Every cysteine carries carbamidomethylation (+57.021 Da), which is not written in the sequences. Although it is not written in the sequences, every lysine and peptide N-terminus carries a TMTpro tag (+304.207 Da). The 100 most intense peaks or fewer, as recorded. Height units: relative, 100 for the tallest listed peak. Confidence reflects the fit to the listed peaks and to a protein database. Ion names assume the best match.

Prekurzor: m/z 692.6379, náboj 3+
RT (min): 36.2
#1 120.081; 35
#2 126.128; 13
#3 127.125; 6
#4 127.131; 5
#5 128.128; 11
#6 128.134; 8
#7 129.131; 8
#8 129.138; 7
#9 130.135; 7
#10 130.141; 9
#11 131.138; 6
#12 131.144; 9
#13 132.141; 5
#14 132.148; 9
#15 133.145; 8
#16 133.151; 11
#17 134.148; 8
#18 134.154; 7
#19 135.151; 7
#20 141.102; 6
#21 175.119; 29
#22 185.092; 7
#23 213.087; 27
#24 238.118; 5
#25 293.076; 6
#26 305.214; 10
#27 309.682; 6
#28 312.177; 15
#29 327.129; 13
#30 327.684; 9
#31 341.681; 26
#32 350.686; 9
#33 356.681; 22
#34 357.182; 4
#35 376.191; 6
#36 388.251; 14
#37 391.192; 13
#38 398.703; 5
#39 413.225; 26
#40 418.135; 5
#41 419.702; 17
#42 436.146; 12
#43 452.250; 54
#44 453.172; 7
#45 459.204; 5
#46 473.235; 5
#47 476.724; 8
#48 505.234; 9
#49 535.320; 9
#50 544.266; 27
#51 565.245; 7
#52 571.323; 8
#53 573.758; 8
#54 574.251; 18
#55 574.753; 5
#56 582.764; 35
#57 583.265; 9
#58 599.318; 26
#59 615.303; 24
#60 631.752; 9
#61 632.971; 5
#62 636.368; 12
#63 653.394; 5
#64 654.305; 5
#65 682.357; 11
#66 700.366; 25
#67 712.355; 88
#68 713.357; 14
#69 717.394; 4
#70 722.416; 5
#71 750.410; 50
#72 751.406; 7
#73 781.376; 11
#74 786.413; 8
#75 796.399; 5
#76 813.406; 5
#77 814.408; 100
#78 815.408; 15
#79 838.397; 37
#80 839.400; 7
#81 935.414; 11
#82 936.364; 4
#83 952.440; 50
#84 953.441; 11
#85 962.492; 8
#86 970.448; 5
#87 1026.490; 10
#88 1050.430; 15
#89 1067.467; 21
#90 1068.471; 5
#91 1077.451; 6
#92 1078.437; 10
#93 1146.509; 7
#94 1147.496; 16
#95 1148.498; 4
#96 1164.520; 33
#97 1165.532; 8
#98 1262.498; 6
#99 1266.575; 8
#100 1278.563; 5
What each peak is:
mz,ion
175.119,y1 +R
312.177,y2 +H
413.225,y3 +T
544.266,y4 +M
615.303,y5 +A
712.355,y6 +P
356.681,y6++
1262.498,y11
631.752,y11++
452.250,b1 +M[+15.9949]
599.318,b2 +F
700.366,b3 +T
814.408,b4 +N
1026.490,b6 +PD
781.376,y7-H3PO4
391.192,y7-H3PO4++
838.397,y8-H3PO4
419.702,y8-H3PO4++
952.440,y9-H3PO4
476.724,y9-H3PO4++
1067.467,y10-H3PO4
1164.520,y11-H3PO4
582.764,y11-H3PO4++
1278.563,y12-H3PO4
535.320,b2-CH4SO
636.368,b3-CH4SO
682.357,b3-H2O
750.410,b4-CH4SO
796.399,b4-H2O
962.492,b6-CH4SO
1266.575,b9-H3PO4
571.323,a2
786.413,a4
185.092,internal PD-CO
213.087,internal PD
327.129,internal NPD
120.081,imm F
305.214,intact tag
126.128,reporter ion
127.125,reporter ion
127.131,reporter ion
128.128,reporter ion
128.134,reporter ion
129.131,reporter ion
129.138,reporter ion
130.135,reporter ion
130.141,reporter ion
131.138,reporter ion
131.144,reporter ion
132.141,reporter ion
132.148,reporter ion
133.145,reporter ion
133.151,reporter ion
134.148,reporter ion
134.154,reporter ion
135.151,reporter ion
357.182,y6++ M+1
583.265,y11-H3PO4++ M+1
713.357,y6 M+1
815.408,b4 M+1
839.400,y8-H3PO4 M+1
953.441,y9-H3PO4 M+1
1068.471,y10-H3PO4 M+1
1165.532,y11-H3PO4 M+1
Call: M[+15.9949]FTNPDNGS[+79.9663]PAMTHR
Chance of being right: 99%
Modified residues: oxidation on M1 and phosphorylation on S9 | Formula: C77[13C]7H132N23[15N]2O30PS2 | Precursor mass error: -0.4 ppm | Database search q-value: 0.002 | Source protein: Electrogenic sodium bicarbonate cotransporter 1 (SLC4A4, Q9Y6R1) | Position in protein: 237-251

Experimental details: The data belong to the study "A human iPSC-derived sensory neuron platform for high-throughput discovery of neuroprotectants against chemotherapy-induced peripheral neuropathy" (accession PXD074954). Sample origin: Homo sapiens. Experimental condition: run type: fraction series; extract: Fe-NTA phosphopeptide enrichment; fraction: 13. The peptides result from digestion with trypsin. Acquired on Orbitrap Ascend with HCD.